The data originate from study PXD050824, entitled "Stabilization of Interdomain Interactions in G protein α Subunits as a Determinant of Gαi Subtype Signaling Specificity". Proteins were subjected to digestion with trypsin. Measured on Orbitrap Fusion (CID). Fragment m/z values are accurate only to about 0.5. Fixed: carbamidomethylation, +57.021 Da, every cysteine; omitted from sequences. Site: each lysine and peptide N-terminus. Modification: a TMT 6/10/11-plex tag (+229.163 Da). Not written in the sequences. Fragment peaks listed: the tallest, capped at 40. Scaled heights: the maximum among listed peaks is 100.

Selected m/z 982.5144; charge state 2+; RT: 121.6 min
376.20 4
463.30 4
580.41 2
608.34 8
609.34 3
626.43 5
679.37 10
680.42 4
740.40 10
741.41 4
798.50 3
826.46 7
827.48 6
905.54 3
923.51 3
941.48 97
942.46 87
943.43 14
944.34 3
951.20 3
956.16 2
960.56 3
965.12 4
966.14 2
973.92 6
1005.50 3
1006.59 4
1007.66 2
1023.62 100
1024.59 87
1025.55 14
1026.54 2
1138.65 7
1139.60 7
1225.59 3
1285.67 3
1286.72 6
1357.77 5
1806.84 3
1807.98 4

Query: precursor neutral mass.
Neutral mass = 2 × (m/z − 1.00728) = 1963.014 Da.

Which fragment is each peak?
463.30 = y2 +SK, 626.43 = y3 +Y, 740.40 = y4 +N, 1023.62 = y7 +PSV, 1138.65 = y8 +D, 1285.67 = y9 +F, 679.37 = b5, 826.46 = b6 +F, 941.48 = b7 +D, 1005.50 = y7-18, 1006.59 = y7-17, 923.51 = b7-18, 580.41 = a4, 798.50 = a6, 680.42 = b5 13C, 741.41 = y4 13C, 1007.66 = y7-17 13C

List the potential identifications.
SSGFAFDPSVNYSK
Conf.: very high

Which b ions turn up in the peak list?
b5, b6 and b7.

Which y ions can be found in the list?
y2, y3, y4, y7, y8 and y9.

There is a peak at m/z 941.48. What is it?
The peak at m/z 941.48 comes from b7, that is, the first 7 residues (SSGFAFD), charge 1+.

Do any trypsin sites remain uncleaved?
Zero missed sites.